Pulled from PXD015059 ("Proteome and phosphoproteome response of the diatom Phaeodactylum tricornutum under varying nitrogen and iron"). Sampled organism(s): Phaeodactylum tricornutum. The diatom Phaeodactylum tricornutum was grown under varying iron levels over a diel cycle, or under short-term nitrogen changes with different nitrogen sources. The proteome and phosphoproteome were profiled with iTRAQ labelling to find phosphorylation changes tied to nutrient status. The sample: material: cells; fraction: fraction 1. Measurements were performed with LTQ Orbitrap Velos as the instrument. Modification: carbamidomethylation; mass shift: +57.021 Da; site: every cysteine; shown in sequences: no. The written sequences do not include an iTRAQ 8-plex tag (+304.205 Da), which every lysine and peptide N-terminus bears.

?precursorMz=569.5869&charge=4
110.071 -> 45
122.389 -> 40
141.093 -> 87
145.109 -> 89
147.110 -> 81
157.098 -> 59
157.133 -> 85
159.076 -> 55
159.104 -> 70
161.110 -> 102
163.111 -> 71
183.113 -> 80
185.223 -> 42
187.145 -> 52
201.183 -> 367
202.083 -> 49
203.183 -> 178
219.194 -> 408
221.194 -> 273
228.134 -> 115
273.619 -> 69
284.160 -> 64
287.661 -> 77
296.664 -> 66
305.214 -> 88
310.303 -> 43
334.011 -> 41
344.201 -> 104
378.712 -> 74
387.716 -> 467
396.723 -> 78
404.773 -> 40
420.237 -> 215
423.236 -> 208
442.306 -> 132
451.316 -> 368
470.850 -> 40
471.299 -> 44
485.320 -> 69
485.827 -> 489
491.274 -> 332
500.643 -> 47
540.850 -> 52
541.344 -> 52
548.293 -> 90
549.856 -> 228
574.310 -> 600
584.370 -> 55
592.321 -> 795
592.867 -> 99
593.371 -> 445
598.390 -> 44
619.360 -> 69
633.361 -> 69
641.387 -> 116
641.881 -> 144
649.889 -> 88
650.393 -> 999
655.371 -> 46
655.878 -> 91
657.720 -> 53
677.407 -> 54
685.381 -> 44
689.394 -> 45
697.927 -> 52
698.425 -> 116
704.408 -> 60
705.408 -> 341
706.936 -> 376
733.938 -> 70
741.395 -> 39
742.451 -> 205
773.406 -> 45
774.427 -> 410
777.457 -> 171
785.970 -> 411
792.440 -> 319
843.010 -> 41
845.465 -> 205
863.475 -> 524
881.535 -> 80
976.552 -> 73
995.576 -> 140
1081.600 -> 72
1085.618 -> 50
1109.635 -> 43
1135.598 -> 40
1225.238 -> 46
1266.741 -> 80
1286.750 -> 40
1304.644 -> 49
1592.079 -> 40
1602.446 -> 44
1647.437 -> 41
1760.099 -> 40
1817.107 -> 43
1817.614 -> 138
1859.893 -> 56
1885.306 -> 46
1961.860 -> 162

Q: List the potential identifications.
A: DATLSALNSQSKK
How sure: confident, 99%
Also possible: none in contention

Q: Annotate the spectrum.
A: y6 2+ 650.393 | b3 592.321 | b3-H2O 574.310 | b6 863.475 | y3 2+ 485.827 | y5 2+ 593.371 | y9 2+ 785.970 | b5-H2O 774.427 | y7 2+ 706.936 | y1 451.316 | b4 705.408 | b2 491.274 | b5 792.440 | y4 2+ 549.856 | b1 420.237 | y8 2+ 742.451 | b6-H2O 845.465 | y9-NH3 2+ 777.457 | y6-NH3 2+ 641.881 | y2 2+ 442.306 | y6-H2O 2+ 641.387 | y7-NH3 2+ 698.425 | int(LN) 228.134 | intact tag 305.214 | b7 976.552 | y8-NH3 2+ 733.938 | y5-H2O 2+ 584.370 | int(SA) 159.076 | a4 677.407 | y4-NH3 2+ 541.344 | y7-H2O 2+ 697.927 | y4-H2O 2+ 540.850 | int(NS) 202.083